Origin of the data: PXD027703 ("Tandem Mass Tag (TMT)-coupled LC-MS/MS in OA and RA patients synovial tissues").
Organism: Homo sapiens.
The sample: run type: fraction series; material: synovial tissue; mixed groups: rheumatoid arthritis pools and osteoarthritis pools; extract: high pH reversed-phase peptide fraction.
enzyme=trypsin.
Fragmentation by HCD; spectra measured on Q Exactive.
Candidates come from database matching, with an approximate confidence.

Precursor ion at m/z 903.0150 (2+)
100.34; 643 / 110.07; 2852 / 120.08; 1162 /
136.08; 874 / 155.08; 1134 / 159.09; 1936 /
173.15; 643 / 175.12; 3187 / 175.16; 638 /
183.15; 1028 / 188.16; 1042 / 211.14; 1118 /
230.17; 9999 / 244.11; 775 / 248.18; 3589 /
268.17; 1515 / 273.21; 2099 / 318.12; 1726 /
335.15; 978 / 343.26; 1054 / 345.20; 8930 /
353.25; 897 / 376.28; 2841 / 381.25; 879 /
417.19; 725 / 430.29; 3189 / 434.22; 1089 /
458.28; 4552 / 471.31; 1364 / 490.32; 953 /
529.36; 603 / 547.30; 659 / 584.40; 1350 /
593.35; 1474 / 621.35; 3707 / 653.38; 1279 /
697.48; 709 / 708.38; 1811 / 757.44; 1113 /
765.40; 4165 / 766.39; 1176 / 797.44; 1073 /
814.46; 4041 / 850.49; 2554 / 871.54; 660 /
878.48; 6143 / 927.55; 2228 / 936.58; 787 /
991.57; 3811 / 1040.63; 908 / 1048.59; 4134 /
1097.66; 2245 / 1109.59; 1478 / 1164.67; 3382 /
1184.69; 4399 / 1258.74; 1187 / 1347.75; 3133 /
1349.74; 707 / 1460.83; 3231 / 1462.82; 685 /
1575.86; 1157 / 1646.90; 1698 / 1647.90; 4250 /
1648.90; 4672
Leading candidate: (+229.16)-DLYSGLIGPLIVC(+57.02)R
Certainty: 0.99
PTMs: a TMT 6/10/11-plex tag on the N-terminus and carbamidomethylation on C13; Formula: C79[13C]4H138N19[15N]O22S; Precursor error: +1.9 ppm; Explained intensity: 66%; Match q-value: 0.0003; Protein match: Ceruloplasmin (CP, P00450); Residues: 888-901; Protein's organism: Homo sapiens; Residues whose order the peaks leave open: P9-L10
Interpreted peaks: 136.08 (immonium Y), 155.08 (internal-GP), 175.12 (y1), 183.15 (internal-PL-CO), 211.14 (internal-PL), 230.17 (whole tag), 268.17 (internal-IGP), 318.12 (y2-NH3), 335.15 (y2), 345.20 (b1), 381.25 (internal-LIGP), 417.19 (y3-NH3), 430.29 (a2), 434.22 (y3), 458.28 (b2), 547.30 (y4), 593.35 (a3), 621.35 (b3), 708.38 (b4), 757.44 (y6), 765.40 (b5), 797.44 (y7-NH3), 814.46 (y7), 850.49 (a6), 878.48 (b6), 927.55 (y8), 991.57 (b7), 1040.63 (y9), 1048.59 (b8), 1097.66 (y10), 1184.69 (y11), 1258.74 (b10), 1347.75 (y12), 1460.83 (y13)